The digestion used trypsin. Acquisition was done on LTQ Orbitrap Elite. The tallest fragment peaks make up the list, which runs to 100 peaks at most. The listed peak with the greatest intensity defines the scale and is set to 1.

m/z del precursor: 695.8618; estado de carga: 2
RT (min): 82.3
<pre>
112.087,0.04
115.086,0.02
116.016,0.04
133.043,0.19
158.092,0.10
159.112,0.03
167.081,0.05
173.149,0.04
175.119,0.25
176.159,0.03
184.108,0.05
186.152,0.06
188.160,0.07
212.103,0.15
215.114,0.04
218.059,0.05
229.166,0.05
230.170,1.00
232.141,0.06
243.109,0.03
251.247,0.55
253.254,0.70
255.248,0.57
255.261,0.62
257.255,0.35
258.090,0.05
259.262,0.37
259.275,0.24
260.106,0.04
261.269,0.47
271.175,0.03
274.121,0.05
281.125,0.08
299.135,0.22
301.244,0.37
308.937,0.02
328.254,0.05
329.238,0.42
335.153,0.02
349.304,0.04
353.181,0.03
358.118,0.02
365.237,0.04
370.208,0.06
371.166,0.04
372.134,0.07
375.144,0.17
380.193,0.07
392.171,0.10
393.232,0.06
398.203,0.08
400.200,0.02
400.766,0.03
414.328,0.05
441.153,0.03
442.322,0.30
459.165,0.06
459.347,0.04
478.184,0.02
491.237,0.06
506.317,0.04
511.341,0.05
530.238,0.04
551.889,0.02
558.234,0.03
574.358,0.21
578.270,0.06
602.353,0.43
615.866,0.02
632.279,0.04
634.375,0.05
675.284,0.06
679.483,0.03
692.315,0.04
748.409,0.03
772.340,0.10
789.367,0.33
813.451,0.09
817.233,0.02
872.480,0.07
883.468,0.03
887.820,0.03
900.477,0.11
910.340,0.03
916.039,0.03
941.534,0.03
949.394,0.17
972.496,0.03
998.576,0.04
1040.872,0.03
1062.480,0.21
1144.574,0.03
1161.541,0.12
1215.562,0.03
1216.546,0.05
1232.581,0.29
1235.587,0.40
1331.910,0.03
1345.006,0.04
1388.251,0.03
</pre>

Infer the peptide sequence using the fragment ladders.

With m/z 695.8618 and charge 2+, the precursor has a neutral mass of 1389.709 Da.

We read the y series from the C-terminus, starting from water plus a proton (19.018):
y1 175.119: +156.101 = R
y2 232.141: +57.022 = G
y3 392.171: +160.030 = C(+57.02)
y4 491.237: +99.066 = V
y5 578.270: +87.033 = S
y6 692.315: +114.045 = N
y7 789.367: +97.052 = P
y8 949.394: +160.027 = C(+57.02)
y9 1062.480: +113.086 = L/I
End of the y ladder to MH+: 328.24 = V with the terminal +229.16

b ions: N-terminus first, starting mass one proton (1.007):
b1 329.238: +328.231 = V with the terminal +229.16
b2 442.322: +113.084 = L/I
b3 602.353: +160.031 = C(+57.02)
b5 813.451: +211.098 = a gap consistent with N + P
b6 900.477: +87.026 = S

The spectrum matches [TMT6plex]-VLC[Carbamidomethyl]PNSVC[Carbamidomethyl]GR, whose calculated mass is 1389.706 Da. These steps cannot tell L from I.

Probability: 99%
Marked peaks: 112.087 -> imm R-NH3, 133.043 -> imm C(cam), 158.092 -> y1-NH3, 175.119 -> y1, 215.114 -> y2-NH3, 230.170 -> intact tag, 232.141 -> y2, 281.125 -> y5-NH3(2+), 299.135 -> internal PNS, 301.244 -> a1, 329.238 -> b1, 372.134 -> internal C[Carbamidomethyl]PN, 375.144 -> y3-NH3, 392.171 -> y3, 398.203 -> internal PNSV, 414.328 -> a2, 442.322 -> b2, 459.165 -> internal C[Carbamidomethyl]PNS, 491.237 -> y4, 558.234 -> internal PNSVC[Carbamidomethyl], 574.358 -> a3, 578.270 -> y5, 602.353 -> b3, 675.284 -> y6-NH3, 692.315 -> y6, 772.340 -> y7-NH3, 789.367 -> y7, 813.451 -> b5, 872.480 -> a6, 900.477 -> b6, 949.394 -> y8, 1062.480 -> y9